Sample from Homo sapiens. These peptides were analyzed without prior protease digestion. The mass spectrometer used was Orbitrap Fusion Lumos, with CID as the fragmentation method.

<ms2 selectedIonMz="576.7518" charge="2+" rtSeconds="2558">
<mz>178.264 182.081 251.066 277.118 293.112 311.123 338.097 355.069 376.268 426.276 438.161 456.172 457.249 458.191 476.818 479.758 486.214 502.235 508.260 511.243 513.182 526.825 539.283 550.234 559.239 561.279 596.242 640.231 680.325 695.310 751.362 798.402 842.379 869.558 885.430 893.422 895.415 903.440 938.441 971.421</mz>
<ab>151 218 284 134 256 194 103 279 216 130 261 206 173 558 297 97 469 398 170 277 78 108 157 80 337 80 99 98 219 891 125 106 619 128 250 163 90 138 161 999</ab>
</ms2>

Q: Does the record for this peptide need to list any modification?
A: No reportable modification.

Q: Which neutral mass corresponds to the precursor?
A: 1151.489 Da. Working: subtract the proton mass 1.00728 from the m/z, then multiply by 2.

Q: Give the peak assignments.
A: 182.081 is y1, 311.123 is y2, 458.191 is y3, 596.242 is b5, 695.310 is b6, 842.379 is b7, 971.421 is b8, 486.214 is b8²⁺, 293.112 is y2-H2O, 277.118 is int(FE)

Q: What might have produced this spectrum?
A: HSDQQVFEY (confidence 99%)

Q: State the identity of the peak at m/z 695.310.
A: That peak, m/z 695.310, is b6: the first 6 residues (HSDQQV), charge 1+.

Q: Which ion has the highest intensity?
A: Peak at m/z 971.421, assigned b8: the first 8 residues (HSDQQVFE), charge 1+.

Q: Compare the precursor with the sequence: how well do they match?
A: Theory gives m/z 576.7515; the error is then +0.6 ppm.